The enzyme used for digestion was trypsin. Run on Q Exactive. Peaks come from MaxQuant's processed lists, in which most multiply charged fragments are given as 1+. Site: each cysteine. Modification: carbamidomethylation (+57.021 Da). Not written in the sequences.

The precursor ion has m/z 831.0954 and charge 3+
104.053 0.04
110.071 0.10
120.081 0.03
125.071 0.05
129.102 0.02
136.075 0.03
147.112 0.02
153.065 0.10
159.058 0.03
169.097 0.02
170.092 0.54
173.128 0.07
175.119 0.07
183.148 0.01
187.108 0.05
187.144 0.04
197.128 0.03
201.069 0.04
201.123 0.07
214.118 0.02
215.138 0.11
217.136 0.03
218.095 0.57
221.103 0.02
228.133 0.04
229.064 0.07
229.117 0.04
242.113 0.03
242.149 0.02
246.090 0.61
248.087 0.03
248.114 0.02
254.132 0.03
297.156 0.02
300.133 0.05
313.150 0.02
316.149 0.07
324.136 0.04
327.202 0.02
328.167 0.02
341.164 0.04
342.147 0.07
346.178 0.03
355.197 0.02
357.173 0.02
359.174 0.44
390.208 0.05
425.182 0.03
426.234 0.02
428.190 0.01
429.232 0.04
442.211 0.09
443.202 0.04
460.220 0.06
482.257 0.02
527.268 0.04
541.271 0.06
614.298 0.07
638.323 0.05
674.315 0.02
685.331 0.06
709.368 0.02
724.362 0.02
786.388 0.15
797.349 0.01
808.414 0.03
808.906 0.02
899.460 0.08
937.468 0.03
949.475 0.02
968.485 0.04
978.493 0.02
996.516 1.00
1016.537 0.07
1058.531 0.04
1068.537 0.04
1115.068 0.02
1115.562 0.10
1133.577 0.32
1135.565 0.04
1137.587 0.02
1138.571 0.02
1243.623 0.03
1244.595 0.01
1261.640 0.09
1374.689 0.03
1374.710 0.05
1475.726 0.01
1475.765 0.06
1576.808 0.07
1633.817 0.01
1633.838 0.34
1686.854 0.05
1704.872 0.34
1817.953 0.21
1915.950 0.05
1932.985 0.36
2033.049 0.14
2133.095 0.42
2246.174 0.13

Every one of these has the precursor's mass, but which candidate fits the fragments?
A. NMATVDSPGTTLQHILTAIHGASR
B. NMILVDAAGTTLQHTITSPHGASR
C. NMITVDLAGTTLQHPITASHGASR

NMITVDLAGTTLQHPITASHGASR, choice C.

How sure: 0.99
Identified fragments:
* 175.119 = y1+
* 390.208 = y4+
* 527.268 = y5+
* 614.298 = y6+
* 685.331 = y7+
* 786.388 = y8+
* 899.460 = y9+
* 996.516 = y10+
* 1133.577 = y11+
* 1261.640 = y12+
* 1374.710 = y13+
* 1475.765 = y14+
* 1576.808 = y15+
* 1633.838 = y16+
* 1704.872 = y17+
* 1817.953 = y18+
* 1932.985 = y19+
* 1016.537 = y20++
* 2133.095 = y21+
* 2246.174 = y22+
* 246.090 = b2+
* 359.174 = b3+
* 460.220 = b4+
* 674.315 = b6+
* 1115.562 = b22++
* 1243.623 = y12-H2O+
* 808.414 = y16-H2O++
* 808.906 = y16-NH3++
* 1686.854 = y17-H2O+
* 1915.950 = y19-NH3+
* 1058.531 = y21-NH3++
* 229.064 = b2-NH3+
* 341.164 = b3-H2O+
* 342.147 = b3-NH3+
* 442.211 = b4-H2O+
* 218.095 = a2+
* 173.128 = int(TV-CO)
* 187.144 = int(IT-CO)
* 197.128 = int(IT-H2O)
* 201.123 = int(TV)
* 215.138 = int(IT)
* 229.117 = int(DL)
* 242.149 = int(LQ)
* 316.149 = int(TVD)
* 328.167 = int(MIT-H2O)
* 346.178 = int(MIT)
* 357.173 = int(DLAG)
* 429.232 = int(ITVD)
* 104.053 = immonium M
* 110.071 = immonium H